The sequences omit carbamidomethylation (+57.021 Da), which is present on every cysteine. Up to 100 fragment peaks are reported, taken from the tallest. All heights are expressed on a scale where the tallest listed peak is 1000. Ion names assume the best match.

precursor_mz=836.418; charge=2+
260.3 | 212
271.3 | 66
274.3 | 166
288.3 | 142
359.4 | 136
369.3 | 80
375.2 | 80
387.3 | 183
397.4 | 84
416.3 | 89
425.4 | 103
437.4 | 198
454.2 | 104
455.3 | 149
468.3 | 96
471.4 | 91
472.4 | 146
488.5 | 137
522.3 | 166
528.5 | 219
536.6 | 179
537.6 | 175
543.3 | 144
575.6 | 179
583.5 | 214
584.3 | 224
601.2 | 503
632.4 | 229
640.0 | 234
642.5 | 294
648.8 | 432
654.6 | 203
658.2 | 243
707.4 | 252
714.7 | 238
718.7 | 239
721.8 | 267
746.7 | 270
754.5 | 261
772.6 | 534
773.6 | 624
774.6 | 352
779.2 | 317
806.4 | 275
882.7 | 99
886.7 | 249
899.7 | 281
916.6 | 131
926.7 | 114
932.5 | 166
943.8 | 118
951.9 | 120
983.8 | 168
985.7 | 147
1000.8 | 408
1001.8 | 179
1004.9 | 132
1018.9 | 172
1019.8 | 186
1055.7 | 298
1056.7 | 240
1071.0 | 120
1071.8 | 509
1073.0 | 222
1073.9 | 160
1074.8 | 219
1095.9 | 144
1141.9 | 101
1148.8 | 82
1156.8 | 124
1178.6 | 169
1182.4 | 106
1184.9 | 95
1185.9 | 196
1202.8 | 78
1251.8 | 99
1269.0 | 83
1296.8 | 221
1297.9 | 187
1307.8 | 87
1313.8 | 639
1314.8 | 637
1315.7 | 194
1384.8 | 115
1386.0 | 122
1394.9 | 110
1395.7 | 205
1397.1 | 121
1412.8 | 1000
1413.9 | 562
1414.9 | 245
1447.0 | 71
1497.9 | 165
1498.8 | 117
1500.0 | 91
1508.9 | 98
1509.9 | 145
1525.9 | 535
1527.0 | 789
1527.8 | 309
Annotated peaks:
y2 +LK	260.3
y3 +V	359.4
y4 +E	488.5
y6 +RE	773.6
y7 +L	886.7
y8 +N	1000.8
y9 +A	1071.8
y9++	536.6
y11++ +NE	658.2
b4	472.4
b9	1055.7
b11 +EE	1313.8
b12 +V	1412.8
b13 +L	1525.9
y8-NH3	983.8
b4-NH3	455.3
b5-NH3	584.3
b12-NH3	1395.7
b13-NH3	1508.9
a12	1384.8
b5 or y10++	601.2
y6 isotope	774.6
y8 isotope	1001.8
b9 isotope	1056.7
b12 isotope	1413.9
Peptide: (+27.99)-QSNNEANLREEVLK (confidence 0.45) or QS(+27.99)NNEANLREEVLK (confidence 0.45)
Source protein: Programmed cell death 6-interacting protein (PDCD6IP, Q8WUM4); Protein's organism: Homo sapiens; Observed mass: 1670.821 Da

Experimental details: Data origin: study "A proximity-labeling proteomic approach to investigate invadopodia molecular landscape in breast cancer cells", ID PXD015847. Sample species: Homo sapiens. Sample conditions: strain: MDA-MB-231; material: cells; extract: avidin pulldown of biotinylated proteins. Protease for the digest: trypsin. The instrument used was LTQ Orbitrap Velos. The fragment scans are low resolution (about ±0.5 m/z).